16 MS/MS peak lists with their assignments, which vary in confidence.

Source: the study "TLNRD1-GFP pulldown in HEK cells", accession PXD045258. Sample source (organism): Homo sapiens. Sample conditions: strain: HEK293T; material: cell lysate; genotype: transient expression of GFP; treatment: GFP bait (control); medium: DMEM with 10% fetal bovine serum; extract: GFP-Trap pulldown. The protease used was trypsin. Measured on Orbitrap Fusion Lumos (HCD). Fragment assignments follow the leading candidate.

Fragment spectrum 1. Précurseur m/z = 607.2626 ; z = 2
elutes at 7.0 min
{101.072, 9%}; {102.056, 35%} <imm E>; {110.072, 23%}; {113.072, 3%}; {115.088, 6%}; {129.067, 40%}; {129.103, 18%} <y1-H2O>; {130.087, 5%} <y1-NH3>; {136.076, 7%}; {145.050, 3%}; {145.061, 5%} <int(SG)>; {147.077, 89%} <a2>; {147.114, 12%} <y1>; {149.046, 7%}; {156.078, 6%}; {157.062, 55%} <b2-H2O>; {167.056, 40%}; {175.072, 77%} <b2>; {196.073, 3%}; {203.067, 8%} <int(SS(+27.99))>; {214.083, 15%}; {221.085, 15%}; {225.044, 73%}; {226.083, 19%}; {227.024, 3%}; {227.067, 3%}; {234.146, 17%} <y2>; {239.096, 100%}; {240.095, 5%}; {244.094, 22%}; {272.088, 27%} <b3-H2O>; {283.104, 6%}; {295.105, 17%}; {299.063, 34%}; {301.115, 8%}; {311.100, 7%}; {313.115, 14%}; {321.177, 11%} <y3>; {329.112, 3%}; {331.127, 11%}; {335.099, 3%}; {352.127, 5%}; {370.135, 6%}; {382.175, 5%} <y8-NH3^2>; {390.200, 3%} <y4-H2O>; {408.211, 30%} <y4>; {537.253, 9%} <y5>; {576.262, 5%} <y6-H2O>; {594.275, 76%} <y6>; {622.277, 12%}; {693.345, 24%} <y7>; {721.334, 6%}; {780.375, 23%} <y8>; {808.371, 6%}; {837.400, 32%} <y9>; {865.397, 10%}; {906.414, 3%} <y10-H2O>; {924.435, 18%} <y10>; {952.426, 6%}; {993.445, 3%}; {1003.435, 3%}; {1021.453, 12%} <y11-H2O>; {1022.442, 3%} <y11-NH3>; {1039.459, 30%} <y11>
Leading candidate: SSS(+27.99)SGSVGESSSK
P(correct): 0.50
Not ruled out: SSSSGS(+27.99)VGESSSK, 0.30; SSSS(+27.99)GSVGESSSK, 0.10
The doubt is over which residue is modified.
Species: Homo sapiens

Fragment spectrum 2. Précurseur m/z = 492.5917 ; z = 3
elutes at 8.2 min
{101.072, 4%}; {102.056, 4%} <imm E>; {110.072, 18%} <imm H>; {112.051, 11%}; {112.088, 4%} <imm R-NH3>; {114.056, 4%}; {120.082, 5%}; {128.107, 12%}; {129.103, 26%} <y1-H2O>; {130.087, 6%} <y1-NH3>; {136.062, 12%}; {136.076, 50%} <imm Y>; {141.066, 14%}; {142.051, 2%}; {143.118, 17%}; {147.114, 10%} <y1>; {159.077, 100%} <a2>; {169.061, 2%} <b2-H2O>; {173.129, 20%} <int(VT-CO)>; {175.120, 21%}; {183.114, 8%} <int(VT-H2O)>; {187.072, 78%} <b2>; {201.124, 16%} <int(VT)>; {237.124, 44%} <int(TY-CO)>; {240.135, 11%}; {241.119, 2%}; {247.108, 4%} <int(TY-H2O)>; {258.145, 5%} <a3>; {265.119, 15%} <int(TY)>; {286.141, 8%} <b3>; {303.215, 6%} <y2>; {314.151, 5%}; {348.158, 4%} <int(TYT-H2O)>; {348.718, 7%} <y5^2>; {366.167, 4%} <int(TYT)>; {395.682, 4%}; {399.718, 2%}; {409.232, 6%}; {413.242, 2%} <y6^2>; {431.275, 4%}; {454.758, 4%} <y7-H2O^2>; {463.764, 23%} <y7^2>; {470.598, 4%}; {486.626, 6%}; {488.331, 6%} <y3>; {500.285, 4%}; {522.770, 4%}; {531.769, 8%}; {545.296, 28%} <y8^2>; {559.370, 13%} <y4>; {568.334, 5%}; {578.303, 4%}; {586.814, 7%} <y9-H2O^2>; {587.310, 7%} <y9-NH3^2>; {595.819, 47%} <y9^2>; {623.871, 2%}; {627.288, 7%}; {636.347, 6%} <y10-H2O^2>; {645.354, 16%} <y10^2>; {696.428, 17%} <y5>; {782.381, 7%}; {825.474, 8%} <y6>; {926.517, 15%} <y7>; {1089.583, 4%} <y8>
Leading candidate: DAVTYTEHAK(+57.02)RK
P(correct): 0.90
Mods: carbamidomethylation on K10; Calculated monoisotopic mass: 1474.7528 Da; Matched intensity: 77%; Bond coverage: 10 of 11; Species: Homo sapiens

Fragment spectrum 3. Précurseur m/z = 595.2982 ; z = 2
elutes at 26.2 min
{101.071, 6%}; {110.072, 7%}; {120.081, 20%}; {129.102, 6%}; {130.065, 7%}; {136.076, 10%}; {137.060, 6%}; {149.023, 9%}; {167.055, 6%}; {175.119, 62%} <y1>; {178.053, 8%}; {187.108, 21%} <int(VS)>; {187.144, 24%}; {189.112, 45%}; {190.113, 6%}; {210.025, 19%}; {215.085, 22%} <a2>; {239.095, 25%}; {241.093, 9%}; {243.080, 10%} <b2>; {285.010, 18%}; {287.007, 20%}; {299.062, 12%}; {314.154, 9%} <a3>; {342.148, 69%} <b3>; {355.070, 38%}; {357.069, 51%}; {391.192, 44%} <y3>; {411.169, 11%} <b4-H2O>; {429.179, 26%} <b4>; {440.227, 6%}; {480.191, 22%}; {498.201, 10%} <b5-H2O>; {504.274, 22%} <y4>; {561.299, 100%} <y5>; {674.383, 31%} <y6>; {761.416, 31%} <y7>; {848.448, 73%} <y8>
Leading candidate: C(+39.99)VVSSLGITDR
P(correct): 0.75
Not ruled out: none of these, 0.25

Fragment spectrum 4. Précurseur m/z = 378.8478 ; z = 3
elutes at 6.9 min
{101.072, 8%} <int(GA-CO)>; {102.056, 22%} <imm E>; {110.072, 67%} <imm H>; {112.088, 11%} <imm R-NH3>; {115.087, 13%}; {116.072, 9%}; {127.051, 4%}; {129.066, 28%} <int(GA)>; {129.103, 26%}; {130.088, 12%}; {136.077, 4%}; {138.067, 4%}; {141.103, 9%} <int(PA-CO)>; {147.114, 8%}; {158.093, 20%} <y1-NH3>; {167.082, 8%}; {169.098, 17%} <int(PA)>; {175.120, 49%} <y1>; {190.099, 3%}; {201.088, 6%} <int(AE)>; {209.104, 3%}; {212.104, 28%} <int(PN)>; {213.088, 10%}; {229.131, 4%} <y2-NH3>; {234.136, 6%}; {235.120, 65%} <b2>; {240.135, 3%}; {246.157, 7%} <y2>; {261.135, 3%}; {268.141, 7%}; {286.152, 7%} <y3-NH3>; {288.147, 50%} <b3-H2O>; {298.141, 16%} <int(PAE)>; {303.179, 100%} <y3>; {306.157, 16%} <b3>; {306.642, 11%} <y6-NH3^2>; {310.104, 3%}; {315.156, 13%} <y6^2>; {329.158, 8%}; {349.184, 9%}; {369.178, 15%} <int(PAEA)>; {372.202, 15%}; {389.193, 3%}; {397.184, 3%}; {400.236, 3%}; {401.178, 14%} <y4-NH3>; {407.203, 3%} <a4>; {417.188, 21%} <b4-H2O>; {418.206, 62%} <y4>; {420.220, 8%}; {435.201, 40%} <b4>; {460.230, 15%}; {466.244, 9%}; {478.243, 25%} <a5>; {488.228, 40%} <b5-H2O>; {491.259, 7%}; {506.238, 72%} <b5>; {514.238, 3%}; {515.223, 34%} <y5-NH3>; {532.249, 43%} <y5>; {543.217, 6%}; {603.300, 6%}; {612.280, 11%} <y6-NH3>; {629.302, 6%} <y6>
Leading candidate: HPAEAPNN(+0.98)GAR
P(correct): 0.99
Mods: deamidation on N8; Calculated monoisotopic mass: 1133.5214 Da; Matched intensity: 81%; Bond coverage: 9 of 10; Species: Homo sapiens

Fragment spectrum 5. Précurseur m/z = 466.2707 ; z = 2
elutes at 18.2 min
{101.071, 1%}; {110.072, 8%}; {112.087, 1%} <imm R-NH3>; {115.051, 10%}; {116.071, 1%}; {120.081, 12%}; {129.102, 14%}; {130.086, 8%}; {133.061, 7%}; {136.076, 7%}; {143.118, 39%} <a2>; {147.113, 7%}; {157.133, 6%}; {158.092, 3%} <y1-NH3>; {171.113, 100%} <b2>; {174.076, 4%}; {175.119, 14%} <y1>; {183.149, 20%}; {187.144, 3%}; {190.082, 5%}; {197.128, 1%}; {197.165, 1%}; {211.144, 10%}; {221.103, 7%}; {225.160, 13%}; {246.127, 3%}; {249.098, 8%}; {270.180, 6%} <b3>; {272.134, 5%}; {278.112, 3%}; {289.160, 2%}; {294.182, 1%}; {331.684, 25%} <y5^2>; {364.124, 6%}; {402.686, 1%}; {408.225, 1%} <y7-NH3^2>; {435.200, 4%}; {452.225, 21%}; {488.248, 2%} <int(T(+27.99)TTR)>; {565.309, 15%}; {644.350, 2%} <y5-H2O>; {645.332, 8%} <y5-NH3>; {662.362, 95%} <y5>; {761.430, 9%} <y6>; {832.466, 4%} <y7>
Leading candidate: VAVT(+27.99)TTRR
P(correct): 0.30
Not ruled out: VAVTT(+27.99)TRR, 0.30; VAVTTT(+27.99)RR, 0.30
The doubt is over which residue is modified.
Species: Homo sapiens

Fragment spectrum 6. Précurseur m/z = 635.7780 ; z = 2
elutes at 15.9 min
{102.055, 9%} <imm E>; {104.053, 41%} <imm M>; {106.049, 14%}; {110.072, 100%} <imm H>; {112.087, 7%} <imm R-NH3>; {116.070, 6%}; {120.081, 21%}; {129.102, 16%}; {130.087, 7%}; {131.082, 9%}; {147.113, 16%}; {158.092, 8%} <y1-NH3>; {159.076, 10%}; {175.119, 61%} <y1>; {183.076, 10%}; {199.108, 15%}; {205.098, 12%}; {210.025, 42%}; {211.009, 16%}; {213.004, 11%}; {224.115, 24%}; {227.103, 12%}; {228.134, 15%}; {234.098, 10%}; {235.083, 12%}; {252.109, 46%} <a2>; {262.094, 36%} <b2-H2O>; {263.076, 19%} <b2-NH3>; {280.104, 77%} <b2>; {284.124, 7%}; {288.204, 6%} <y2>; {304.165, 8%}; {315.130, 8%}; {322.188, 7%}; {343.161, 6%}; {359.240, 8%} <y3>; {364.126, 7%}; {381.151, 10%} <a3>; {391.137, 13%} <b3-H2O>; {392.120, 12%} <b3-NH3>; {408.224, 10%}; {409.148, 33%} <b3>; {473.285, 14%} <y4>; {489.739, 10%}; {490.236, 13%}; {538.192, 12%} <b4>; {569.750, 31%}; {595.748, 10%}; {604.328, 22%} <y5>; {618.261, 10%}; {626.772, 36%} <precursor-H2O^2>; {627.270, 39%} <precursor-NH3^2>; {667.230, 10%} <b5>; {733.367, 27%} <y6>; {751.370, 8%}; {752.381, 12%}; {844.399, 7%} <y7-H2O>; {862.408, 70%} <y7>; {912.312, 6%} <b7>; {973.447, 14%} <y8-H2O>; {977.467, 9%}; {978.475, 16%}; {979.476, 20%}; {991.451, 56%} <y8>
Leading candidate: (+27.99)-NHEEEMNALR
P(correct): 0.85
Not ruled out: none of these, 0.15
Mods: formylation on the N-terminus; Calculated monoisotopic mass: 1269.5408 Da; Matched intensity: 63%; Bond coverage: 8 of 9

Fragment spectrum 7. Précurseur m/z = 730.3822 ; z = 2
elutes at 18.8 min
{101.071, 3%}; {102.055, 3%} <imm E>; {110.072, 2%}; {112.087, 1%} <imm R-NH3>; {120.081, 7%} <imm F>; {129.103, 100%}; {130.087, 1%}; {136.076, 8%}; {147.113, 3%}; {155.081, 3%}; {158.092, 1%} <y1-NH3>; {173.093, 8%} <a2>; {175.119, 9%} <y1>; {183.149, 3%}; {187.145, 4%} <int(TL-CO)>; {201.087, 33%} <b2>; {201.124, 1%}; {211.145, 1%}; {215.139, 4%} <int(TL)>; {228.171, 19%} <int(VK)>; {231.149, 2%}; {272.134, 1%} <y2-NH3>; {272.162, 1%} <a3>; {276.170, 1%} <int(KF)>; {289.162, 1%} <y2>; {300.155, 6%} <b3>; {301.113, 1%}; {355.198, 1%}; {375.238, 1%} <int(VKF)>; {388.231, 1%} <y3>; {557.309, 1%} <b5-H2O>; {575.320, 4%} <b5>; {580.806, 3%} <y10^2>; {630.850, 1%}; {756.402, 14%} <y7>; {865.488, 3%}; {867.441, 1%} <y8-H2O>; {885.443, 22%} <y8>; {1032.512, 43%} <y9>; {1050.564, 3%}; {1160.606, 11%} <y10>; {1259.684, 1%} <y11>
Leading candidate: AEVKFEGD(-18.01)TLVNR
P(correct): 0.75
Not ruled out: AEVKFEGDT(-18.01)LVNR, 0.10; none of these, 0.15
The doubt is over which residue is modified.
Species: Aequorea victoria

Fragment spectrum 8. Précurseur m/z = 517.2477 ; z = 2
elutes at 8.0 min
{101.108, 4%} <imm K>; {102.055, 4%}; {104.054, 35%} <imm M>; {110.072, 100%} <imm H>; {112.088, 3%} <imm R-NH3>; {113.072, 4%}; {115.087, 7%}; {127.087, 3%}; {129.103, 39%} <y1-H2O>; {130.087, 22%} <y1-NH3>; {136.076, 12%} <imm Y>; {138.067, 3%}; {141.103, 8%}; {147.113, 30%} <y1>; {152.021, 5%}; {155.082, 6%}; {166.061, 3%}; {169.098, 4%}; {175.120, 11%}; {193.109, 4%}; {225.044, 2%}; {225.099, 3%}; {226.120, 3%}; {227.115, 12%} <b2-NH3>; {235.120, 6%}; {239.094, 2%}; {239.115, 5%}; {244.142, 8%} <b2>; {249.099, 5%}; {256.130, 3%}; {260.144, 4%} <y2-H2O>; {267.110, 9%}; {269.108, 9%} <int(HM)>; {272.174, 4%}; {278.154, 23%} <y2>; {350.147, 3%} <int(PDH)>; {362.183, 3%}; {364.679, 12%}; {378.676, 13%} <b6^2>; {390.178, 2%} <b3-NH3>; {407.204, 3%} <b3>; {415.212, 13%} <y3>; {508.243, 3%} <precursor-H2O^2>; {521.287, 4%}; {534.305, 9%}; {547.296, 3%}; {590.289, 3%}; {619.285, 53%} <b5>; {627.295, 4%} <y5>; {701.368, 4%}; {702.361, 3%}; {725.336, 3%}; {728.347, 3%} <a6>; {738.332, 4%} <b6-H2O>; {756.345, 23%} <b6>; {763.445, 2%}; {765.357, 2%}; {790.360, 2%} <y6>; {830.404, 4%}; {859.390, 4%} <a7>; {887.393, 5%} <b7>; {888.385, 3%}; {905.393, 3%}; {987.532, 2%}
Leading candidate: SRYPDHMK
P(correct): 0.98
Mods: none; Calculated monoisotopic mass: 1032.4811 Da; Matched intensity: 72%; Bond coverage: 5 of 7; Species: Aequorea victoria

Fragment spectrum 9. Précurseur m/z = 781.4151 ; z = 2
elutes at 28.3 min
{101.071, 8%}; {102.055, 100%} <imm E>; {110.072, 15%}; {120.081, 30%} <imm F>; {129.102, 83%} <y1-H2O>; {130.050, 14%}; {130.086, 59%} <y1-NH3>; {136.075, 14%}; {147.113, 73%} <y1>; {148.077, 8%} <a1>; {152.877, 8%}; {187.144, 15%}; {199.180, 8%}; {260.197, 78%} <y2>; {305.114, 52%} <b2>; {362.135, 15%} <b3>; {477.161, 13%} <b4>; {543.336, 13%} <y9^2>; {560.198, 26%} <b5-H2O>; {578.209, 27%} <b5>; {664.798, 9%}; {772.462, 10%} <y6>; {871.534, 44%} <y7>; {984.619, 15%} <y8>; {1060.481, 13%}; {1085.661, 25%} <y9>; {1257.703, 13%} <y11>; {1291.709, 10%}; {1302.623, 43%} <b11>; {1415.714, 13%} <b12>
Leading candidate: (+27.99)-FEGDTLVNRIELK
P(correct): 0.90
Mods: formylation on the N-terminus; Calculated monoisotopic mass: 1560.8148 Da; Matched intensity: 87%; Bond coverage: 8 of 12; Species: Aequorea victoria

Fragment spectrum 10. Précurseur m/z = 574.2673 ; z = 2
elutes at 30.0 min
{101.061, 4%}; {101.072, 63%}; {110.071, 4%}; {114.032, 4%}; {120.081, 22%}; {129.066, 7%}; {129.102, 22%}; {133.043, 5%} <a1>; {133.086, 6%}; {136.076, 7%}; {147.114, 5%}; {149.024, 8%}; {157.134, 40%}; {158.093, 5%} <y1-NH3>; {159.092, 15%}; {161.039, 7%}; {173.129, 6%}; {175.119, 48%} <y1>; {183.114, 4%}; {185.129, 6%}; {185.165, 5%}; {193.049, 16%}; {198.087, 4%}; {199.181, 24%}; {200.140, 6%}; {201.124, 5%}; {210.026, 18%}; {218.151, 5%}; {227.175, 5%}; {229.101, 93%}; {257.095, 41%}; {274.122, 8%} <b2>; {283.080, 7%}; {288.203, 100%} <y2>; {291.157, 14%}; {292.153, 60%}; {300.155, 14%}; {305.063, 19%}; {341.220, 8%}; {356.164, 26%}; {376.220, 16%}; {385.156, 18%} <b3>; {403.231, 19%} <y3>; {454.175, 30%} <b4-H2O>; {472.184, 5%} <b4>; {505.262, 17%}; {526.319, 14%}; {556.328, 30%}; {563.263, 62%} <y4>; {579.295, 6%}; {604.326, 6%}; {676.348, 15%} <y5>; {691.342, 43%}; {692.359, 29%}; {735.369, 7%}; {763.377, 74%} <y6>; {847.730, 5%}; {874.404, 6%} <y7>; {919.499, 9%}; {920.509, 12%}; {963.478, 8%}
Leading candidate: C(+57.02)LQ(-17.03)SLC(+57.02)DLR
P(correct): 0.70
Not ruled out: none of these, 0.30

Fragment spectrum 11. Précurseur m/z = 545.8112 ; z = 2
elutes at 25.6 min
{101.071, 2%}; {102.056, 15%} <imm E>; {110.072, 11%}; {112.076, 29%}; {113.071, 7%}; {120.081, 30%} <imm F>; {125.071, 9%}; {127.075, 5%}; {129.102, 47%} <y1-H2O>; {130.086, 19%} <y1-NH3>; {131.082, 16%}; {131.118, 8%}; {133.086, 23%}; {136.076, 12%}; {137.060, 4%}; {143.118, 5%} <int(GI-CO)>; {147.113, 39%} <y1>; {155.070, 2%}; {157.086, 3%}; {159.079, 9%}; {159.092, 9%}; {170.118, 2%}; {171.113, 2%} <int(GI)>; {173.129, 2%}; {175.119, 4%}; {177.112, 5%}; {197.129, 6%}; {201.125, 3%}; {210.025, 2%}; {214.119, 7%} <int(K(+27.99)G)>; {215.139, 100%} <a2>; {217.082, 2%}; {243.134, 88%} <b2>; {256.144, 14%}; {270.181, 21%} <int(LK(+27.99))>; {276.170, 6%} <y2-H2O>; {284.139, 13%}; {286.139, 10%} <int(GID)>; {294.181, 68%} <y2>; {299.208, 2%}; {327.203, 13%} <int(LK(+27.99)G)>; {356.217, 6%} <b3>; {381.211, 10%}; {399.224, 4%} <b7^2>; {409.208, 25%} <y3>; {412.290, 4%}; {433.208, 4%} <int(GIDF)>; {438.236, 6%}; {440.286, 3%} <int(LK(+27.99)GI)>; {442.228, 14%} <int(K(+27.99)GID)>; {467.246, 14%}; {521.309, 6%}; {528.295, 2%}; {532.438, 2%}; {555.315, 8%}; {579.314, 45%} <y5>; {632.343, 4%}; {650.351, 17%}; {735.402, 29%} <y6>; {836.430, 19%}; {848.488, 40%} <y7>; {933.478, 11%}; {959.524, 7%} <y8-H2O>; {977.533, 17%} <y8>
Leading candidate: IELK(+27.99)GIDFK
P(correct): 0.90
Mods: formylation on K4; Calculated monoisotopic mass: 1089.6070 Da; Matched intensity: 68%; Bond coverage: 7 of 8; Species: Aequorea victoria

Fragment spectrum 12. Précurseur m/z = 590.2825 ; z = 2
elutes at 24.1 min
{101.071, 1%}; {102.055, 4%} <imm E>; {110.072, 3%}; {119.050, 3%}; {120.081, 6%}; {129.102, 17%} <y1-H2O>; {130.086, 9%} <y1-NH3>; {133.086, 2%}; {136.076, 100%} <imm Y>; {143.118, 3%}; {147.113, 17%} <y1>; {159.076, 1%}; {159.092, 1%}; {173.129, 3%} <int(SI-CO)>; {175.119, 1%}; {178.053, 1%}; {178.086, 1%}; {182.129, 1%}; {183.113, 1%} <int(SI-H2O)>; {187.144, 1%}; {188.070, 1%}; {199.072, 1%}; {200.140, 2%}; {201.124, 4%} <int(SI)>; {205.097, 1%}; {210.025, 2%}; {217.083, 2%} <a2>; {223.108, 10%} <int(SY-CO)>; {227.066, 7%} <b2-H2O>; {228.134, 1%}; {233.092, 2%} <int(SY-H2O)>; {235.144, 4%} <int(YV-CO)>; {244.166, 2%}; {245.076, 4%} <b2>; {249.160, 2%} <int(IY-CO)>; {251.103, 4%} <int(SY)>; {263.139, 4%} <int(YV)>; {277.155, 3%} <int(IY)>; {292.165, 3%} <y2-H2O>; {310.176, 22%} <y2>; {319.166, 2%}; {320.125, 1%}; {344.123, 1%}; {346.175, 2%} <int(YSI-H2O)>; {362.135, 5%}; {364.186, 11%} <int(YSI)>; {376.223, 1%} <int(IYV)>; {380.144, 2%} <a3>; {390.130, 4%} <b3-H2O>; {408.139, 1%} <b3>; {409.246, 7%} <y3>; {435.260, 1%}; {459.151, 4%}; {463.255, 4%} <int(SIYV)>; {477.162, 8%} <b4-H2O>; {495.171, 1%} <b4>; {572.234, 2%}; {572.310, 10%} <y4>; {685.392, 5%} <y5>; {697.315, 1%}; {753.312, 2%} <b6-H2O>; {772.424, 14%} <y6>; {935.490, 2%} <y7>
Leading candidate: (+27.99)-ESYSIYVYK
P(correct): 0.50
Not ruled out: ES(+27.99)YSIYVYK, 0.40
The doubt is over which residue is modified.

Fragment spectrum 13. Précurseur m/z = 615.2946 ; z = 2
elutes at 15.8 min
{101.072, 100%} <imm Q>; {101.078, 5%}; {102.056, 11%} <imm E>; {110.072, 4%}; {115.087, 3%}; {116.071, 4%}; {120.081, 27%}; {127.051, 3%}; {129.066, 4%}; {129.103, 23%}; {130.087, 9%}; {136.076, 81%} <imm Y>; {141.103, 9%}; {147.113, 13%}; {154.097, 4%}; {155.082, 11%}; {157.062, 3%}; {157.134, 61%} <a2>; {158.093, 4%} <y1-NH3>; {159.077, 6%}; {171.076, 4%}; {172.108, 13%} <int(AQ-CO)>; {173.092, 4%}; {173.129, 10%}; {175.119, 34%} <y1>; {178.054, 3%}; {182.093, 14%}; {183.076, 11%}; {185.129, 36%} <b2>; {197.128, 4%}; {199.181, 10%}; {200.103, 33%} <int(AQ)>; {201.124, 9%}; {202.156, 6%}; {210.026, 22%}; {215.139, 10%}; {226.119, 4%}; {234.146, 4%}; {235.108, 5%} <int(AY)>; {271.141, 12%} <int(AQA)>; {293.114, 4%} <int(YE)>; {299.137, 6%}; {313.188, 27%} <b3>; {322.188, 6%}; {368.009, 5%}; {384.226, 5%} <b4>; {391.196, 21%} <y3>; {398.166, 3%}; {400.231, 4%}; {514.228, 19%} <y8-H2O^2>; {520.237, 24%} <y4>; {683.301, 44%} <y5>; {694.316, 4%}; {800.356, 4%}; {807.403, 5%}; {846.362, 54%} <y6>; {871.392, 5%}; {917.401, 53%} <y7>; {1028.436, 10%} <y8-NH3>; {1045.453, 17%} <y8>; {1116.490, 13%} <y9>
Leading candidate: LAQAYYES(+27.99)TR
P(correct): 0.50
Not ruled out: LAQAYYEST(+27.99)R, 0.35
The doubt is over which residue is modified.
Species: Homo sapiens

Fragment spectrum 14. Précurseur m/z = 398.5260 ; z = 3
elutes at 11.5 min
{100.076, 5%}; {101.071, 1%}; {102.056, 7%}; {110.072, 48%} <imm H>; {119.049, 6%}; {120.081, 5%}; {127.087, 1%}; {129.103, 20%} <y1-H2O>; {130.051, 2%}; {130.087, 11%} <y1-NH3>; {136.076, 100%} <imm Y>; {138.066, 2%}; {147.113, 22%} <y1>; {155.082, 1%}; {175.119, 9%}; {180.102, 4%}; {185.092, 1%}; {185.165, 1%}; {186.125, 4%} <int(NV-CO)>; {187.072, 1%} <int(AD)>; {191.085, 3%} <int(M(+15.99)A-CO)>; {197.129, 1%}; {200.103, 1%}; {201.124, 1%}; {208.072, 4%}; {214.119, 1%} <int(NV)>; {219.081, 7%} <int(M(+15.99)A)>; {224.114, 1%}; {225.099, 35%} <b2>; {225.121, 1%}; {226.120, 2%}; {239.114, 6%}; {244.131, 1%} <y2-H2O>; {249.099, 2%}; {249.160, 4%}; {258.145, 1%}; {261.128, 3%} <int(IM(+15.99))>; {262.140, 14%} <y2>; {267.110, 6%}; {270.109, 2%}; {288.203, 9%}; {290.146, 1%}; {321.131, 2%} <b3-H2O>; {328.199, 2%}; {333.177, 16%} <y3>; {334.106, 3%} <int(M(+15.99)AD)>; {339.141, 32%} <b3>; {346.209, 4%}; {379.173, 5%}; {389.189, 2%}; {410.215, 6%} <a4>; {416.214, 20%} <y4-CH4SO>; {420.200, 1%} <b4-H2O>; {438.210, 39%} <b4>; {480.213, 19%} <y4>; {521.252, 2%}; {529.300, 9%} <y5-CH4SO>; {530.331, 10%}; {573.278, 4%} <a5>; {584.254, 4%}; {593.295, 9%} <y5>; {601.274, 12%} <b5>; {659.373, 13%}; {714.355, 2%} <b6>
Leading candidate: SHNVYIM(+15.99)ADK
P(correct): 0.99
Mods: oxidation on M7; Calculated monoisotopic mass: 1192.5547 Da; Matched intensity: 77%; Bond coverage: 8 of 9; Species: Aequorea victoria

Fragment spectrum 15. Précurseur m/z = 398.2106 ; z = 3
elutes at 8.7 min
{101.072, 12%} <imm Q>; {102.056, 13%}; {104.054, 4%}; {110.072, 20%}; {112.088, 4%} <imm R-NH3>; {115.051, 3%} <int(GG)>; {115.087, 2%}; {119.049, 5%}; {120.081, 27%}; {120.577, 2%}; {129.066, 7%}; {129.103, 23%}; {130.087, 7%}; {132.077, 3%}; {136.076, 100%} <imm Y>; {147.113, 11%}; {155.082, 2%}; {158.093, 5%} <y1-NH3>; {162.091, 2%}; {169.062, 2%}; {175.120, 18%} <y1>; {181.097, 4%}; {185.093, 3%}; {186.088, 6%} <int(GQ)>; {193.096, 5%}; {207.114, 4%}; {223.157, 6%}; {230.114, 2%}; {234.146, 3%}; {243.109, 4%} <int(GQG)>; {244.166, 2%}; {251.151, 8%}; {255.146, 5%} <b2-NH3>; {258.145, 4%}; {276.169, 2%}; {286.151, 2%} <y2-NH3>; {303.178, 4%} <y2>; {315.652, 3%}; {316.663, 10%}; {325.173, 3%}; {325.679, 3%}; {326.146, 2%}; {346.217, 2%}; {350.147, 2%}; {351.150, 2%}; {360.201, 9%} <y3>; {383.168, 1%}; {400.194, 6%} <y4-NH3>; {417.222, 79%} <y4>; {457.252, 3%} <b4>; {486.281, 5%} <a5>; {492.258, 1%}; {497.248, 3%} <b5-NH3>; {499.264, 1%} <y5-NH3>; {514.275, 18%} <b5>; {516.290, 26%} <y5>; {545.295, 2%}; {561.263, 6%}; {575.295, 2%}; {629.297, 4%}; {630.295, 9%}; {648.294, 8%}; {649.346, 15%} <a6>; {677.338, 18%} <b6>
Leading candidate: SR(+28.03)GQGYVGGQR
P(correct): 0.85
Not ruled out: none of these, 0.15
Mods: dimethylation on R2; Calculated monoisotopic mass: 1191.6109 Da; Matched intensity: 60%; Bond coverage: 7 of 10; Species: Homo sapiens

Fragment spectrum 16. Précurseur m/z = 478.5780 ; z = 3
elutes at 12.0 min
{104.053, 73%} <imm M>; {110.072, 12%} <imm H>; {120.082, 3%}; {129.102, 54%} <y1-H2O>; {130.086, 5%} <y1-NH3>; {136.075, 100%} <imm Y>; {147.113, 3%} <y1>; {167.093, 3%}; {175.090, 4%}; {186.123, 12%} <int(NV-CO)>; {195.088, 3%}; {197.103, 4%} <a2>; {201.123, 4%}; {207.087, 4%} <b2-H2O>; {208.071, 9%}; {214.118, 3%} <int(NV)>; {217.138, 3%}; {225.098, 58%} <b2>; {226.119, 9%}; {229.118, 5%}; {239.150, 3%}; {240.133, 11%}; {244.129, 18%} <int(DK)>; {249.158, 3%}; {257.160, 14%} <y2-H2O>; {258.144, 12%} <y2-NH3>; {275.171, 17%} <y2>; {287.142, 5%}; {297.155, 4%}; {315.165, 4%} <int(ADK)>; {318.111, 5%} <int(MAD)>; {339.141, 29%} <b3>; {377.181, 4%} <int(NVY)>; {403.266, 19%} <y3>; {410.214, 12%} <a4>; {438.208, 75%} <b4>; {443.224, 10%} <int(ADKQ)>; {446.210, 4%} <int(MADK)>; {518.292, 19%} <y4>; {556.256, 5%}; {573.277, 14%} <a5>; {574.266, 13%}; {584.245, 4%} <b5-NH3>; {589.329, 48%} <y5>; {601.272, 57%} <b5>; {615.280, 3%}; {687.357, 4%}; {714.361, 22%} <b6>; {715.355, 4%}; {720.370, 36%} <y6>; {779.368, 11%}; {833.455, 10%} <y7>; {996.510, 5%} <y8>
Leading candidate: SHNVYIMADKQK
P(correct): 0.99
Mods: none; Calculated monoisotopic mass: 1432.7133 Da; Matched intensity: 87%; Bond coverage: 10 of 11; Species: Aequorea victoria